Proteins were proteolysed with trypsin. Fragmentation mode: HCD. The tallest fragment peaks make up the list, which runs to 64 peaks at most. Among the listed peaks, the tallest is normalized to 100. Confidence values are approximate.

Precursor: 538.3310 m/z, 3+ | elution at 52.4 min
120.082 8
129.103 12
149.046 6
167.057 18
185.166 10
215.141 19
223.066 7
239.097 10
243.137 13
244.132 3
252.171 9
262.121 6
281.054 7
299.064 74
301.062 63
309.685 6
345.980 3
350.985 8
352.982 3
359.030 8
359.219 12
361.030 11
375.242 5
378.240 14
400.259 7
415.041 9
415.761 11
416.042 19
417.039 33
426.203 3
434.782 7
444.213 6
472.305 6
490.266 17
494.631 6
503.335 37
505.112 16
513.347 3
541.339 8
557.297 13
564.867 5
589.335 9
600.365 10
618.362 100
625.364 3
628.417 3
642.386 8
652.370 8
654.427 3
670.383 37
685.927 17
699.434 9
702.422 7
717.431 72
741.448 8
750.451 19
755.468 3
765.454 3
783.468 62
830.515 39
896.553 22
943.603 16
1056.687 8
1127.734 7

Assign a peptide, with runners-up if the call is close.
IEDKALILVDSLRK 0.99

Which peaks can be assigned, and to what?
- y1-H2O+, 129.10
- a2+, 215.14
- b2+, 243.14
- int DK, 244.13
- y4++, 252.17
- y5++, 309.69
- y6++, 359.22
- y7++, 415.76
- int EDKA, 444.21
- y8++, 472.31
- y4+, 503.34
- b5+, 557.30
- y5+, 618.36
- y11++, 628.42
- a6+, 642.39
- b6-H2O+, 652.37
- b6+, 670.38
- y12++, 685.93
- y6+, 717.43
- y13-H2O++, 741.45
- y13++, 750.45
- a7+, 755.47
- b7-H2O+, 765.45
- b7+, 783.47
- y7+, 830.52
- b8+, 896.55
- y8+, 943.60
- y9+, 1056.69
- y10+, 1127.73

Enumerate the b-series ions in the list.
b2, b5, b6, b7 and b8.